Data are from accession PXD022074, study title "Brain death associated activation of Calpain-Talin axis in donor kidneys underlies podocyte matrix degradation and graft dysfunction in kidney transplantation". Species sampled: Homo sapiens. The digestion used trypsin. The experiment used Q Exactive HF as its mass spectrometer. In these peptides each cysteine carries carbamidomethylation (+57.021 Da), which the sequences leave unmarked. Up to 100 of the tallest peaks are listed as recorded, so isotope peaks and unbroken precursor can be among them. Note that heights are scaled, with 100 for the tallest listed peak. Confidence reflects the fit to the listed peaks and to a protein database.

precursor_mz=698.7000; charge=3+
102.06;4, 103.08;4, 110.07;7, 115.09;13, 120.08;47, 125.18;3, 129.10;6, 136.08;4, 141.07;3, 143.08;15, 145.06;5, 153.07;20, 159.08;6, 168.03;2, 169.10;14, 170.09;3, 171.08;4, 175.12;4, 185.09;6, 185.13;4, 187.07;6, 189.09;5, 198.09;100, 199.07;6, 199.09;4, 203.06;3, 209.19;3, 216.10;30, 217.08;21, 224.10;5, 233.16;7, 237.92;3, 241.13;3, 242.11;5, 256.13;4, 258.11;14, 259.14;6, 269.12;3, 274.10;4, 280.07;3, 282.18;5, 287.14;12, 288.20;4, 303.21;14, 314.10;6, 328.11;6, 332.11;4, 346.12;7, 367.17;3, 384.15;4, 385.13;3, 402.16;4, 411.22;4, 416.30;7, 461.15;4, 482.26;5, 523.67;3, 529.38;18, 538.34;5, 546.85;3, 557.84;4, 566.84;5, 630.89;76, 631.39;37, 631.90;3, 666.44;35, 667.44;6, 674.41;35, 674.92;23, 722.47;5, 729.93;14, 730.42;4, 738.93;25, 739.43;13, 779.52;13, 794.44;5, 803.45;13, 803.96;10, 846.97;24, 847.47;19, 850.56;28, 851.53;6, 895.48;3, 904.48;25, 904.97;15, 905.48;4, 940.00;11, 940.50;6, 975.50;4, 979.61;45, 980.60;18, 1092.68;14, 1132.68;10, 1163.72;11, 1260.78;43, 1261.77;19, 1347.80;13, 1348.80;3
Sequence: GSAADSEESPAIEAIHLLRK
Match confidence: 99%
Mods: none; Molecular formula: C89H148N26O32; Calculated monoisotopic mass: 2093.0753 Da; Precursor mass error: +1.4 ppm; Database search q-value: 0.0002; Source protein: Delta-aminolevulinic acid dehydratase (ALAD, P13716); Position in protein: 91-110
Marked peaks: [(303.21, "y2"), (416.30, "y3"), (529.38, "y4"), (666.44, "y5"), (779.52, "y6"), (850.56, "y7"), (979.61, "y8"), (1092.68, "y9"), (546.85, "y9^2+"), (1163.72, "y10"), (1260.78, "y11"), (630.89, "y11^2+"), (1347.80, "y12"), (674.41, "y12^2+"), (738.93, "y13^2+"), (803.45, "y14^2+"), (846.97, "y15^2+"), (904.48, "y16^2+"), (940.00, "y17^2+"), (145.06, "b2"), (216.10, "b3"), (287.14, "b4"), (402.16, "b5"), (129.10, "y1-18"), (729.93, "y13-18^2+"), (794.44, "y14-18^2+"), (895.48, "y16-18^2+"), (198.09, "b3-18"), (269.12, "b4-18"), (384.15, "b5-18"), (259.14, "a4"), (115.09, "internal AA-28"), (141.07, "internal SA-18"), (143.08, "internal AA"), (159.08, "internal SA"), (169.10, "internal PA"), (185.09, "internal SP"), (185.13, "internal AI"), (187.07, "internal AD"), (189.09, "internal SE-28"), (199.07, "internal SE-18"), (217.08, "internal SE"), (256.13, "internal SPA"), (258.11, "internal AAD"), (274.10, "internal ADS"), (282.18, "internal PAI"), (314.10, "internal DSE-18"), (328.11, "internal SEE-18"), (332.11, "internal DSE"), (346.12, "internal SEE"), (411.22, "internal PAIE"), (461.15, "internal DSEE"), (482.26, "internal PAIEA"), (102.06, "E immonium"), (110.07, "H immonium"), (199.09, "b3-18 isotope"), (631.39, "y11^2+ isotope"), (631.90, "y11^2+ 2nd isotope"), (667.44, "y5 isotope"), (674.92, "y12^2+ isotope"), (739.43, "y13^2+ isotope"), (847.47, "y15^2+ isotope"), (904.97, "y16^2+ isotope"), (940.50, "y17^2+ isotope"), (1348.80, "y12 isotope")]